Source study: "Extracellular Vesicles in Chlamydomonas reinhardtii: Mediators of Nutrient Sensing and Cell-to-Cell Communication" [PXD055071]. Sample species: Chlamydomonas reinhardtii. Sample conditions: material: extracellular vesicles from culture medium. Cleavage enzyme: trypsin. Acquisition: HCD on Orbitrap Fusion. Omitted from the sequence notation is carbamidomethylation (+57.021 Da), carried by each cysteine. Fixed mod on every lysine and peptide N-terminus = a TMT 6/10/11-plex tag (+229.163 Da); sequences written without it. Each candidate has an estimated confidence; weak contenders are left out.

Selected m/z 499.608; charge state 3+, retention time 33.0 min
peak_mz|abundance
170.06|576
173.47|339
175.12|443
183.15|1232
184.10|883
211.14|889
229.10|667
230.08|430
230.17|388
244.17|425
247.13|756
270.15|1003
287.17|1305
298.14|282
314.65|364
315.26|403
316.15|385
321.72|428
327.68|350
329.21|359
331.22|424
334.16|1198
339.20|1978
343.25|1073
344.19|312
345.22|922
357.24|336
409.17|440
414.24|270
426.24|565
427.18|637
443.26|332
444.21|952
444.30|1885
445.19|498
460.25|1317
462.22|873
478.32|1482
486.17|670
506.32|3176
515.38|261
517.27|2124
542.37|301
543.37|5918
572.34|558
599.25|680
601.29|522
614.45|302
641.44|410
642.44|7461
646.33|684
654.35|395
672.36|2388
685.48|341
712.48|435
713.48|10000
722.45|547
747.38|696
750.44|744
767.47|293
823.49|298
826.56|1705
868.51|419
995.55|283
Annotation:
* 175.12 = y1 +R
* 345.22 = y3 +AV
* 460.25 = y4 +D
* 646.33 = y5 +W
* 747.38 = y6 +T
* 343.25 = b1 +L
* 506.32 = b2 +Y
* 750.44 = b4 +PF
* 315.26 = a1
* 478.32 = a2
* 722.45 = a4
* 230.17 = intact tag
Proposed sequence: LYPFTWDAVR
Conf.: almost certain
Molecular formula: C70[13C]4H106N15[15N]O17
Monoisotopic mass: 1495.8026 Da
Share of listed intensity explained: 17%